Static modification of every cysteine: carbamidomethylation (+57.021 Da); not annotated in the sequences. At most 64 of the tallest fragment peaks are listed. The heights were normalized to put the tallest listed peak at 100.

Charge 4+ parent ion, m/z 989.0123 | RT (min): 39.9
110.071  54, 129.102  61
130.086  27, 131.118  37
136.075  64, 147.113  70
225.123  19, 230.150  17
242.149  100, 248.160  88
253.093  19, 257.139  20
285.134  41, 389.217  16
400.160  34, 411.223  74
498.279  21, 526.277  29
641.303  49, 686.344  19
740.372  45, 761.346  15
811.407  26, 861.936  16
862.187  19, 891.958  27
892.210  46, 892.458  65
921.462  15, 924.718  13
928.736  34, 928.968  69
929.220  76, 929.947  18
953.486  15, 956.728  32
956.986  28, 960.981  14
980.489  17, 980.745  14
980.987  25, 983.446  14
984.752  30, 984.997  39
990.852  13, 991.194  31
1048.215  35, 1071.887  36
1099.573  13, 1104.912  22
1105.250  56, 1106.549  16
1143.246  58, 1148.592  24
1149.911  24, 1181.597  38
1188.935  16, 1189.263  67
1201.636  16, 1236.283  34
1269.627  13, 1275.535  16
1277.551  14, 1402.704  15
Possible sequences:
1) LQFHDVAGDIFHQQCKRNELVIRVQPNEAVYTK - 0.90
Mods: only the fixed ones
Precursor mass error: +0.9 ppm
Cleavages seen: 12 of 32
Order not shown by the fragments: L1-Q2, G8-D9, I10-R23, V24-Q25, P26-V30
Peak identities: 110.071: H immonium; 129.102: y1-H2O; 130.086: y1-NH3; 136.075: Y immonium; 147.113: y1; 225.123: b2-NH3; 230.150: y2-H2O; 242.149: b2; 248.160: y2; 253.093: int. HD; 257.139: int. FH-CO; 285.134: int. FH; 389.217: b3; 400.160: int. FHD; 411.223: y3; 498.279: a4; 526.277: b4; 641.303: b5; 740.372: b6; 811.407: b7; 891.958: y30⁴⁺; 892.210: y30⁴⁺+i; 892.458: y30⁴⁺+2i; 921.462: y8; 983.446: b9; 984.752: precursor-NH3⁴⁺; 984.997: precursor-NH3⁴⁺+i; 990.852: y24³⁺; 991.194: y24³⁺+i; 1048.215: y26³⁺; 1071.887: y27³⁺; 1104.912: y28³⁺; 1105.250: y28³⁺+i; 1143.246: y29³⁺; 1148.592: y10; 1181.597: b30³⁺; 1188.935: y30³⁺

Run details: This sample is of Homo sapiens origin. The sample: run type: fraction series; strain: HCCLM3; material: cells; health: hepatocellular carcinoma; method: Q Exactive, data-dependent LC-MS/MS. Ion dissociation was performed by HCD.